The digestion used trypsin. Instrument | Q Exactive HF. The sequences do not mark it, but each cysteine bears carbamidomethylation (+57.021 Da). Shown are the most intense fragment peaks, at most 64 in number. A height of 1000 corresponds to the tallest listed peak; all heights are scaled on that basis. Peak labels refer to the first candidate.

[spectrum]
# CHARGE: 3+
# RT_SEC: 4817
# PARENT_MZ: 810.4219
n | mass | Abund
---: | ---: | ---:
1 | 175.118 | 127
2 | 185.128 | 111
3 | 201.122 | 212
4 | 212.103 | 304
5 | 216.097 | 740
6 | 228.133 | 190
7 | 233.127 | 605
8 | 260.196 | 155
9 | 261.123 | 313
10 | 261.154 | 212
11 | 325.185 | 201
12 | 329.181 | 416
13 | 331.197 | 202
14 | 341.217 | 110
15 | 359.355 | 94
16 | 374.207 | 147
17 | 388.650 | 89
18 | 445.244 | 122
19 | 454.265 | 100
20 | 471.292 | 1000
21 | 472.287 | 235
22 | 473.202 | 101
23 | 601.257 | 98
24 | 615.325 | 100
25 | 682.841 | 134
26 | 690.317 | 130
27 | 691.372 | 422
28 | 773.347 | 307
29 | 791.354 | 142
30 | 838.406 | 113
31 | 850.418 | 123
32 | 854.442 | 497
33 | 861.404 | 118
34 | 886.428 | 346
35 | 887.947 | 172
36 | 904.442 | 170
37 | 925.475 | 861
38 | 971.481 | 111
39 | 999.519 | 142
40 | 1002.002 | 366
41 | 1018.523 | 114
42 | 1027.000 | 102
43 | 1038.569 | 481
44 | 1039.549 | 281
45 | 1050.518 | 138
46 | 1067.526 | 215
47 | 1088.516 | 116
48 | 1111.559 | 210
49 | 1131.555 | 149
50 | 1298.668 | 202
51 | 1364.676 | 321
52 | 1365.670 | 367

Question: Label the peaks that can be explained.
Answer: y4 471.292 | y8 925.475 | y7 854.442 | y9 1038.569 | y6 691.372 | b8-H2O 886.428 | b7-H2O 773.347 | y11 1298.668 | INP internal 325.185 | b8 904.442 | y2 260.196 | b10 1131.555 | PYI internal 374.207 | b7 791.354 | b9-H2O 999.519 | b6 690.317 | PYIA internal 445.244 | IIN internal 341.217 | y4-NH3 454.265

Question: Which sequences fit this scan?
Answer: ATQEM(ox)LTIINPYIAYGYPNLK (confidence 99%)

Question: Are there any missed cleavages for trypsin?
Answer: Missed sites: 0.

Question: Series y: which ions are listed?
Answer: y2, y4, y6, y7, y8, y9 and y11.

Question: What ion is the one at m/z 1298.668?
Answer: m/z 1298.668: y11, the last 11 residues (PYIAYGYPNLK), charge 1+.

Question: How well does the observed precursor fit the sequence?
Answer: The calculated m/z equals 810.4189; accordingly, the error equals +3.7 ppm.